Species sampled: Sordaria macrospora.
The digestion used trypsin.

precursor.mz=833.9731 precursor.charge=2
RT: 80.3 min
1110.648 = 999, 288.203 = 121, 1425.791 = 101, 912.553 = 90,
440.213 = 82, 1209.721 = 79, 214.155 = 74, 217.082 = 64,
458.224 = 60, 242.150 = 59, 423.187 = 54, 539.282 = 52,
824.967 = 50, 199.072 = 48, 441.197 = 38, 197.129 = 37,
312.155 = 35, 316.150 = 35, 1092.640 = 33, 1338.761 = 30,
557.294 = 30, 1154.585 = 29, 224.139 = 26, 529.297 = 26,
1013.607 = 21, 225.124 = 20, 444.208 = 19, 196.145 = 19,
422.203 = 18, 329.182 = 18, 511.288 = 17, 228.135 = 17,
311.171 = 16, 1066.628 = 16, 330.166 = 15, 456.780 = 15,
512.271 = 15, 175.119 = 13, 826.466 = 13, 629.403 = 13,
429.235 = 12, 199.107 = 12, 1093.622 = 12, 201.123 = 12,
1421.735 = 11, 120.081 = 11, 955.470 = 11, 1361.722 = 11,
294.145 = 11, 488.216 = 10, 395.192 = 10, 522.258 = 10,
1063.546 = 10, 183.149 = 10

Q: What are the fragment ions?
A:
y1 +R 175.119
y2 +L 288.203
y5 +ILD 629.403
y8 +PSV 912.553
y8²⁺ 456.780
y9 +T 1013.607
y10 +P 1110.648
y11 +V 1209.721
y12 +E 1338.761
y13 +S 1425.791
b2 +QL 242.150
b3 +S 329.182
b4 +E 458.224
b5 +V 557.294
y10-H2O 1092.640
y10-NH3 1093.622
b2-H2O 224.139
b2-NH3 225.124
b3-H2O 311.171
b3-NH3 312.155
b4-H2O 440.213
b4-NH3 441.197
b5-H2O 539.282
b13-H2O 1361.722
a2 214.155
a5 529.297
prec-H2O²⁺ 824.967
int(VP) 197.129
int(SE-H2O) 199.072
int(PT) 199.107
int(LS) 201.123
int(SE) 217.082
int(SEV) 316.150
int(LSE) 330.166
int(LSEV) 429.235

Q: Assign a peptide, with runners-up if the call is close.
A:
- QLSEVPTPSVILDLR [very strong]

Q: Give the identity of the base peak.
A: m/z 1110.648, ion y10, the last 10 residues (PTPSVILDLR), charge 1+.